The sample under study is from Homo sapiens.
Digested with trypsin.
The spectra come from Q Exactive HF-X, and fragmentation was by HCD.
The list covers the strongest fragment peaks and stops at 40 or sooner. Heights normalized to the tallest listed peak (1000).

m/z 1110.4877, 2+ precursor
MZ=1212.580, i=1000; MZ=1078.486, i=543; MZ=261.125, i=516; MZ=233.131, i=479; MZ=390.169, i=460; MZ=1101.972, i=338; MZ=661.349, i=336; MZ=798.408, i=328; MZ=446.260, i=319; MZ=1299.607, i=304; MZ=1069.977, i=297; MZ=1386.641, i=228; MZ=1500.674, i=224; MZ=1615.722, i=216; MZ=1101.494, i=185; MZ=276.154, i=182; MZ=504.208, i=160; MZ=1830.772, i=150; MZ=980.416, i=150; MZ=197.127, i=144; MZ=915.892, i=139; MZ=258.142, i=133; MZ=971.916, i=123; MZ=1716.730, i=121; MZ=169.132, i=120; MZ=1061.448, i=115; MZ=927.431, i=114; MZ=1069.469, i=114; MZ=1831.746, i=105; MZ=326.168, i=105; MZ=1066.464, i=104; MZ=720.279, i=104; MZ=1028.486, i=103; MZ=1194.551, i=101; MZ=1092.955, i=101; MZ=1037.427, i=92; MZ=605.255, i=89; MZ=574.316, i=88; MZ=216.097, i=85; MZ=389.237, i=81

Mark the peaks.
1212.580 -> y11 | 1078.486 -> parent-CH4SO 2+ | 261.125 -> b2 | 233.131 -> a2 | 390.169 -> b3 | 1101.972 -> parent-NH3 2+ | 661.349 -> y6 | 798.408 -> y7 | 446.260 -> y4 | 1299.607 -> y12 | 1386.641 -> y13 | 1500.674 -> y14 | 1615.722 -> y15 | 1101.494 -> parent-H2O 2+ | 276.154 -> y2 | 504.208 -> b4 | 1830.772 -> y17 | 980.416 -> y18 2+ | 197.127 -> b2-CH4SO | 915.892 -> y17 2+ | 258.142 -> y2-H2O | 971.916 -> y18-NH3 2+ | 1716.730 -> y16 | 927.431 -> y8 | 1831.746 -> b17 | 326.168 -> b3-CH4SO | 720.279 -> b6 | 1028.486 -> y9 | 1194.551 -> y11-H2O | 1037.427 -> b19 2+ | 605.255 -> b5 | 574.316 -> y5 | 216.097 -> internal-NT | 389.237 -> y3

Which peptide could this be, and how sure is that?
M[Oxidation]LENTDNSSPSTEHSQGLEK [99%]

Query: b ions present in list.
b2, b3, b4, b5, b6, b17 and b19.

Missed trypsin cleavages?
No, none.

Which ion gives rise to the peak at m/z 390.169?
m/z 390.169 represents b3, namely the first 3 residues (MLE), charge 1+.